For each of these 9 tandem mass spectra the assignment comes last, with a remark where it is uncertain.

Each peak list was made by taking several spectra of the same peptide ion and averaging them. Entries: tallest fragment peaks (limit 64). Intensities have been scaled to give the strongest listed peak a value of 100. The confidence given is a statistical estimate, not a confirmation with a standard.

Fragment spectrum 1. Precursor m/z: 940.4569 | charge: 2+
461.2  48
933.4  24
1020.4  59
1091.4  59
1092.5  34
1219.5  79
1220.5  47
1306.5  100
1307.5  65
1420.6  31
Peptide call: SILM[+15.9949]LSGAASNVDSDVER
Estimated confidence: probable, 90%
Assignments:
ion	m/z
y13	1306.5
y12	1219.5
y13 13C	1307.5
y9	1020.4
y10	1091.4
b4	461.2
y12 13C	1220.5
y10 13C	1092.5
y8	933.4

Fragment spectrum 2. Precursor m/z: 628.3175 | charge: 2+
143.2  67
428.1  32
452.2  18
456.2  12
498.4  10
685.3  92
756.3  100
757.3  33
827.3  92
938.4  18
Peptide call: VAEEAASVASGHK
Estimated confidence: probable, 90%
Assignments:
ion	m/z
y8	756.3
y7	685.3
y9	827.3
a2	143.2
y4	428.1
y10-H2O	938.4

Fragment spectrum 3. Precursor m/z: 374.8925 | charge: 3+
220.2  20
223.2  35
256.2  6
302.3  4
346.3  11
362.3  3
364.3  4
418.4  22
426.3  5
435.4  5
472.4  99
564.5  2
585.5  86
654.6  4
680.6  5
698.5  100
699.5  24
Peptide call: STVHLITVPR
Estimated confidence: confident, 99%
Assignments:
ion	m/z
y6	698.5
y4	472.4
y5	585.5
y6 13C	699.5
y7 2+	418.4
y9 3+	346.3
b8 2+	426.3
y6-H2O	680.6

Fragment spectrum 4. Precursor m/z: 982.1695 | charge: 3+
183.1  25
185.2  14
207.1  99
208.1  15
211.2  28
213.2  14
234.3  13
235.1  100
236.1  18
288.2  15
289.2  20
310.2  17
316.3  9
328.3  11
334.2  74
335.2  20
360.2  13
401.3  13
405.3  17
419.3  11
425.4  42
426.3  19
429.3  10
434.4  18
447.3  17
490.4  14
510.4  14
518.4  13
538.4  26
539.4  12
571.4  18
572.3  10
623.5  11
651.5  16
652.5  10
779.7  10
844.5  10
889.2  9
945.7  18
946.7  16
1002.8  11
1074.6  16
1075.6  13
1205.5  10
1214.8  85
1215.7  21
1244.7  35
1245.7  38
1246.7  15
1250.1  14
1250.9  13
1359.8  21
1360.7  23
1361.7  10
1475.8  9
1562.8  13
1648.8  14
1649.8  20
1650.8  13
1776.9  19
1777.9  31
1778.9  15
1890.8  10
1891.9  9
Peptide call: SFVLAPLVDLLGASSDN[+0.9840]GIETSWHSLSK
Estimated confidence: confident, 99%
Assignments:
ion	m/z
b2	235.1
a2	207.1
b3	334.2
y11	1244.7
y12	1359.8
y17	1776.9
y4	434.4
y5	571.4
y18 2+ or y8	945.7
b4	447.3
y9	1074.6
y15	1648.8
a5	490.4
b5	518.4
y2	234.3
y9 13C	1075.6
a4	419.3
y7	844.5
b4-H2O	429.3
y17 2+	889.2
b3-H2O	316.3

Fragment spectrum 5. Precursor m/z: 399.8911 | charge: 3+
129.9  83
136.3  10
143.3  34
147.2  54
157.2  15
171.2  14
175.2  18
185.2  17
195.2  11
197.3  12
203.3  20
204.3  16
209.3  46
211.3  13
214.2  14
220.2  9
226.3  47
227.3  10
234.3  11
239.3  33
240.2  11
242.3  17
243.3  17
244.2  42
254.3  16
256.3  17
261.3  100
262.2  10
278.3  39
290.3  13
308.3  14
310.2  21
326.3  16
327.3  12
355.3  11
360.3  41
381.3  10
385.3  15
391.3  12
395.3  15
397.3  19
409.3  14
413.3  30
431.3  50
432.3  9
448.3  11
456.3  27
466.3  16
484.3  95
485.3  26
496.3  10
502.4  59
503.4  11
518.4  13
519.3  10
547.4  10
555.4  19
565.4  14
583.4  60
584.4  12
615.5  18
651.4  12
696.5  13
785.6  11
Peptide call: SSTHAVLAAVNK
Estimated confidence: confident, 99%
Assignments:
ion	m/z
y2	261.3
b5	484.3
b6	583.4
y5	502.4
y1	147.2
y4	431.3
y2-NH3	244.2
y3	360.3
b4	413.3
a5	456.3
b5 13C	485.3
b2	175.2
y6	615.5
b5-H2O	466.3
b4-H2O	395.3
b6-H2O	565.4
b7	696.5
b6 13C	584.4
y8	785.6
y5 13C	503.4
y4 13C	432.3

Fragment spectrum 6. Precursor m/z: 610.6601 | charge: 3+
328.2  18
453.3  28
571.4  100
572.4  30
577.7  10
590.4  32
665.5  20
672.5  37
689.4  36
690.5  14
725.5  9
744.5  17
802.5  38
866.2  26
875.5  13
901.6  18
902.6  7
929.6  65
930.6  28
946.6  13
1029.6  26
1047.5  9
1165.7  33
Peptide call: VIDSHLHVWATPQQAK
Estimated confidence: probable, 90%
Assignments:
ion	m/z
y5	571.4
y8	929.6
b7	802.5
y6	672.5
y10	1165.7
y5 13C	572.4
y8 13C	930.6
b12 3+	453.3
y15 2+	866.2
b6	665.5
b8	901.6
b3	328.2
y15 3+	577.7
y7-H2O	725.5
b8 13C	902.6

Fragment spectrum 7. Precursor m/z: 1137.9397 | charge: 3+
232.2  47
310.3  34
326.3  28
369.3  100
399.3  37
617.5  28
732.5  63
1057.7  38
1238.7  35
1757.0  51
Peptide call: TLLVTAPGLGQYISGAILFEETLYQ[+0.9840]SAVDGRK
Estimated confidence: possible, 55%
Assignments:
ion	m/z
y7	732.5
y15	1757.0
a4	399.3
y11	1238.7
b3-H2O	310.3

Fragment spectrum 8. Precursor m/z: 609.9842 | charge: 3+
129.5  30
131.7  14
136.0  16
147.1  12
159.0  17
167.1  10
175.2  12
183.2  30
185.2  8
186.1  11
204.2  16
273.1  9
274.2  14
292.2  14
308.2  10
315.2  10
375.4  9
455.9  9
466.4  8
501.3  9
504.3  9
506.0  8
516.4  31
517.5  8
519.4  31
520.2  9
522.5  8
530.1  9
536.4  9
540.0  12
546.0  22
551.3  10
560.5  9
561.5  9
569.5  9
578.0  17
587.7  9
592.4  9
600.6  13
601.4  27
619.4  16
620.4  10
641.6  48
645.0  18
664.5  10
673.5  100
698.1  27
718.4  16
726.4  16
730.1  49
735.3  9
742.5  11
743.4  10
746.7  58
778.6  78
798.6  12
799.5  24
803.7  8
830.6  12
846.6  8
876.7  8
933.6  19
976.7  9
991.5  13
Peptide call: SANPLGSTM[+15.9949]ARPLPSQGK
Estimated confidence: confident, 99%
Assignments:
ion	m/z
y13 2+	673.5
y15 2+	778.6
y14 2+	730.1
y15 3+	519.4
y5	516.4
y11 2+	601.4
y12 2+	645.0
b2	159.0
y7	726.4
y2	204.2
b12 2+	600.6
y1	147.1
y3-NH3 or y6 2+	315.2
b3	273.1
y5 13C	517.5

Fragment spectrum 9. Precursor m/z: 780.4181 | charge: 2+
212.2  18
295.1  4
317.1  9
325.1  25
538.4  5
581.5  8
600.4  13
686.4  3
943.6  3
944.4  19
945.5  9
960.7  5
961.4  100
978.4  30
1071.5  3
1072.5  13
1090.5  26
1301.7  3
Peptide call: RGQVNSFGDKPGGLK
Estimated confidence: possible, 60%
Assignments:
ion	m/z
b9	961.4
b3-NH3	325.1
b9-NH3	944.4
b10-NH3	1072.5
b9-NH3 13C	945.5
y3	317.1
y6-H2O	581.5
b5-NH3	538.4
b10-H2O	1071.5
b9-H2O	943.6

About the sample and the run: Sampled organism(s): Zea mays. The spectra were recorded with HCD fragmentation. Fragment m/z values are accurate only to about 0.5.